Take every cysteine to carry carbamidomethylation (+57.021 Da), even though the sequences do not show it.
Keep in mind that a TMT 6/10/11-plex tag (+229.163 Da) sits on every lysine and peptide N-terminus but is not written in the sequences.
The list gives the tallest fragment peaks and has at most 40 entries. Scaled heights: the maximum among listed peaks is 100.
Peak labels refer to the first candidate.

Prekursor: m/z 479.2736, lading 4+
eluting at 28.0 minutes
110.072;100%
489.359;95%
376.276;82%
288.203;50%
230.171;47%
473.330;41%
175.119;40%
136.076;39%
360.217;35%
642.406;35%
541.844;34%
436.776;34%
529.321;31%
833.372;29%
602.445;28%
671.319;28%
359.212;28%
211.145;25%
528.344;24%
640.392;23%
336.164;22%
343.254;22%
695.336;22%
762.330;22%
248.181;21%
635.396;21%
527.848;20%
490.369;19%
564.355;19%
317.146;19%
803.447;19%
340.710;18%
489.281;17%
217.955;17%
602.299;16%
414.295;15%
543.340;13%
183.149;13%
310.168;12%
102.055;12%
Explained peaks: 175.119 = y_1, 288.203 = y_2, 695.336 = y_5, 436.776 = b_4++, 541.844 = b_6++, 102.055 = imm(E), 110.072 = imm(H), 136.076 = imm(Y), 230.171 = intact tag
Candidate sequences: {"KPMGPIHYEDIR": "highly likely", "EIGLQM(ox)HEELLK": "less likely"}
More than one sequence is compatible with the scan.
Modifications: only the fixed ones; Formula: C81[13C]8H142N20[15N]2O22S; Precursor mass error: +2.8 ppm; Explained intensity: 31%; Bond coverage: 5 of 11; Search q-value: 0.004; From protein: Coiled-coil domain-containing protein 174 (Ccdc174, Q5PQS7); Order not fixed by the main ion series: K1-G4, P5-I6, Y8-D10
Probable second peptide in the scan: EENCAILK/3 at m/z 478.94, with 376.276 = y_1, 489.359 = y_2, 602.299 = b_3, 602.445 = y_3, 762.330 = b_4, 833.372 = b_5

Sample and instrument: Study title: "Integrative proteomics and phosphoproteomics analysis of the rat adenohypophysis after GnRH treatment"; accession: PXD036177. The sample under study is from Rattus norvegicus. The sample: material: adenohypophysis; multiplexed conditions: negative control and GnRH (gonadorelin) treated. Proteolysis: trypsin. Spectra from Q Exactive HF, fragmentation method HCD.